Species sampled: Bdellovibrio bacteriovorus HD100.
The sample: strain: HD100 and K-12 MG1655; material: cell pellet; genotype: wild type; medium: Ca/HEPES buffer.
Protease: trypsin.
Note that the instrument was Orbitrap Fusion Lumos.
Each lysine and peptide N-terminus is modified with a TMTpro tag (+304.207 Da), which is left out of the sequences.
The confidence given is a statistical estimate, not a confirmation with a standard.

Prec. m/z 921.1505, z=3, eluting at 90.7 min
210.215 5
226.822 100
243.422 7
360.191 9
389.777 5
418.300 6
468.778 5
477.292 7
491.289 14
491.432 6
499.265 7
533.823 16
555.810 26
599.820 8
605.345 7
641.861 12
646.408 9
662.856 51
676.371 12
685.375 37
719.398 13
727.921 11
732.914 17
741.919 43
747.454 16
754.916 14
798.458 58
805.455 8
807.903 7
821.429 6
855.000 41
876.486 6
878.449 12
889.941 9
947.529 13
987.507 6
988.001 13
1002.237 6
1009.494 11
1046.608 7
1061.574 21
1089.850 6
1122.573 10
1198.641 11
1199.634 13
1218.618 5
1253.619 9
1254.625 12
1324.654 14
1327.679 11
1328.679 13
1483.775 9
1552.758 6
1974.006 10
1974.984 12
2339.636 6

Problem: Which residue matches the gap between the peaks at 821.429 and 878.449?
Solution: Peak-to-peak difference 57.020; matches glycine (G), residue mass 57.021.

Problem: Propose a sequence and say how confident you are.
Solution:
  IVETPHEVDLAMIMGTGFPPFR	high, 99%

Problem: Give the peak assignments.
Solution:
418.300 b1
491.289 b6(2+)
499.265 y4-NH3
555.810 b7(2+)
605.345 b8(2+)
646.408 b3
662.856 b9(2+)
719.398 b10(2+)
747.454 b4
754.916 b11(2+)
821.429 y7
878.449 y8
1009.494 y9
1122.573 y10
1253.619 y11
1254.625 y11 M+1
1324.654 y12
1552.758 y14

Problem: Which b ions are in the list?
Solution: b1, b3, b4, b6, b7, b8, b9, b10 and b11.

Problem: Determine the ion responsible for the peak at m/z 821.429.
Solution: The peak at m/z 821.429 is assigned to y7, which represents the last 7 residues (TGFPPFR), charge 1+.

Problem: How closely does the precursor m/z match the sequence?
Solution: Error -0.3 ppm vs. calculated m/z 921.1507.